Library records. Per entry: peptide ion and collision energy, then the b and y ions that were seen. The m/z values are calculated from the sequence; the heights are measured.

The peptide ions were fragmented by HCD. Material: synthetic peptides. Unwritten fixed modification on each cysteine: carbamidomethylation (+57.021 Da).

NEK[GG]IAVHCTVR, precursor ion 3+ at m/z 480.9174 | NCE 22
"599.33","1000" <y9²⁺>
"478.26","800" <y8²⁺>
"663.85","400" <y10²⁺>
"421.72","350" <y7²⁺>
"244.09","180" <b2>
"336.67","160" <y5²⁺>
"486.23","160" <b3>
"535.27","140" <y4>
"386.20","90" <y6²⁺>
"672.32","70" <y5>
"453.74","60" <b7²⁺>
"375.24","30" <y3>
"670.35","30" <b5>
"769.42","30" <b6>
"842.43","30" <y7>
"175.12","20" <y1>
"771.39","20" <y6>
"955.51","10" <y8>

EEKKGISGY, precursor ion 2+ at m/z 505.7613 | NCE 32
"182.08","1000" <y1>
"239.10","610" <y2>
"752.43","350" <y7>
"326.13","270" <y3>
"624.34","240" <y6>
"415.22","210" <b8²⁺>
"376.72","160" <y7²⁺>
"829.44","130" <b8>
"441.24","90" <y8²⁺>
"685.39","90" <b6>
"259.09","80" <b2>
"496.24","50" <y5>
"572.30","50" <b5>
"772.42","50" <b7>
"258.14","40" <b4²⁺>
"881.47","30" <y8>

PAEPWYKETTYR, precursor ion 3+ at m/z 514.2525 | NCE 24
"622.31","1000" <y9²⁺>
"722.35","930" <y11²⁺>
"686.83","430" <y10²⁺>
"669.32","420" <y5>
"169.10","270" <b2>
"298.14","260" <b3>
"540.28","210" <y4>
"744.34","190" <b6>
"399.21","160" <y6²⁺>
"797.42","140" <y6>
"581.27","110" <b5>
"501.24","100" <b8²⁺>
"439.23","70" <y3>
"175.12","60" <y1>
"480.74","60" <y7²⁺>
"573.78","60" <y8²⁺>
"960.48","50" <y7>
"338.18","30" <y2>
"872.43","30" <b7>
"395.19","20" <b4>
"551.76","20" <b9²⁺>